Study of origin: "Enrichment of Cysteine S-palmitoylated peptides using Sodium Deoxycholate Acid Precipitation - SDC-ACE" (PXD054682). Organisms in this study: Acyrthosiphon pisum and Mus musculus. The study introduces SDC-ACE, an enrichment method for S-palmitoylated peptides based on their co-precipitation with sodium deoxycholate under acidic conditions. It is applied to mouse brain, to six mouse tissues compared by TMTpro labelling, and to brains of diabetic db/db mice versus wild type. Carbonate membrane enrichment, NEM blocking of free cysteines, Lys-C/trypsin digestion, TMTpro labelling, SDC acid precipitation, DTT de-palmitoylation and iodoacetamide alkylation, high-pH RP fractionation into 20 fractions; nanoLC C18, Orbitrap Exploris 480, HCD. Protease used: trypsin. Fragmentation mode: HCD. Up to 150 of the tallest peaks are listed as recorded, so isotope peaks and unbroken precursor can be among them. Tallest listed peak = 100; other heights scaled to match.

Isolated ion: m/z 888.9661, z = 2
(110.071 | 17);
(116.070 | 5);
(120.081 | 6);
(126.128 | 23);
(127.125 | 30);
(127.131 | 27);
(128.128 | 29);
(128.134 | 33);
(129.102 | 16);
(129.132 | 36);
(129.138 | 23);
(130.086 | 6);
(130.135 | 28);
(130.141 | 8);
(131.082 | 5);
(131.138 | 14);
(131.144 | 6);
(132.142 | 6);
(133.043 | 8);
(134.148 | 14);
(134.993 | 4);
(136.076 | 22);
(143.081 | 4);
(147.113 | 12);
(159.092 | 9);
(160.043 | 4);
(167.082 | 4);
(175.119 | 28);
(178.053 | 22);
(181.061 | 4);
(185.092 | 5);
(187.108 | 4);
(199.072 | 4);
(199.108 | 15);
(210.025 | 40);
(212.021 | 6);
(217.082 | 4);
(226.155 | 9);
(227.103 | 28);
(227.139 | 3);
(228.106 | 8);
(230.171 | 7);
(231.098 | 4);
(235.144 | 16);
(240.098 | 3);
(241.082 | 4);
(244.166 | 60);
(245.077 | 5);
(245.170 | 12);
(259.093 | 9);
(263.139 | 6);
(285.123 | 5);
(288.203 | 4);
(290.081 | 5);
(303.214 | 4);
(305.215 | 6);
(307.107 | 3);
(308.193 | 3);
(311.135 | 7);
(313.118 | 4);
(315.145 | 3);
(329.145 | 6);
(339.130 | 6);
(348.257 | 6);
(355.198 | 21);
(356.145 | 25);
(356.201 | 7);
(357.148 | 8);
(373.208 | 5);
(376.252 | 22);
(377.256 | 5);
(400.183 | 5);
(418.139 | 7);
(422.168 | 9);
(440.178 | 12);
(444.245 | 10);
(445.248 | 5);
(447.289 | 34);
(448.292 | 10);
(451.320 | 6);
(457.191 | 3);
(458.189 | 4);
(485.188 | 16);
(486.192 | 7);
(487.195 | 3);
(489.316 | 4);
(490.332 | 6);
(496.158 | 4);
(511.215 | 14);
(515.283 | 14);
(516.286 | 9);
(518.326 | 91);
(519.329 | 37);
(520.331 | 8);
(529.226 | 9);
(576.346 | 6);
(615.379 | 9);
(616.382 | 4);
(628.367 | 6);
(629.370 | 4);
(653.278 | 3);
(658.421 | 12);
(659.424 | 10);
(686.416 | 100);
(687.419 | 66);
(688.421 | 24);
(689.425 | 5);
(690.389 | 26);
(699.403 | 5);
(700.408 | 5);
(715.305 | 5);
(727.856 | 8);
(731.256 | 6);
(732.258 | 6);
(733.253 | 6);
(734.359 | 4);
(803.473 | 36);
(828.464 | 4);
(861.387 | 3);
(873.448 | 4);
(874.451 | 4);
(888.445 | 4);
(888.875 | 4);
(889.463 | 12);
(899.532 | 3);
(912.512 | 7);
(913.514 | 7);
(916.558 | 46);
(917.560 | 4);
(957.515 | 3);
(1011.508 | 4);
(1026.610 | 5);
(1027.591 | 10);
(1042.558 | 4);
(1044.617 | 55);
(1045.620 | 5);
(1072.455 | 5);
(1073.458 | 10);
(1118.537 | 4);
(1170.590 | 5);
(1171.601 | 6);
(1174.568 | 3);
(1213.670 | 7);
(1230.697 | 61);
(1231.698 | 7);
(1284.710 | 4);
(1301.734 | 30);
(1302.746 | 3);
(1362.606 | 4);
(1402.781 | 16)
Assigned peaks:
mz,ion
175.12,y1
303.21,y2
489.32,y4
576.35,y5
690.39,y6
803.47,y7
916.56,y8
1044.62,y9
1230.70,y10
1301.73,y11
1402.78,y12
217.08,b2
899.53,y8-NH3
1026.61,y9-H2O
1027.59,y9-NH3
1213.67,y10-NH3
1284.71,y11-NH3
199.07,b2-H2O
458.19,b5-H2O
529.23,b6-H2O
715.31,b7-H2O
159.09,imm(W)
917.56,y8 isotope
1045.62,y9 isotope
1231.70,y10 isotope
1302.75,y11 isotope
Interpretation: ESGTTAWQLINSSVKR, very high, 99%
Mods: none; Chemical formula: C76H125N23O26; Monoisotopic mass: 1775.9166 Da; Precursor mass error: +0.6 ppm; Explained intensity: 21%; Protein's organism: Mus musculus; Measured neutral mass: 1775.918 Da; Order not shown by the fragments: E1-S2, G3-T4, S13-V14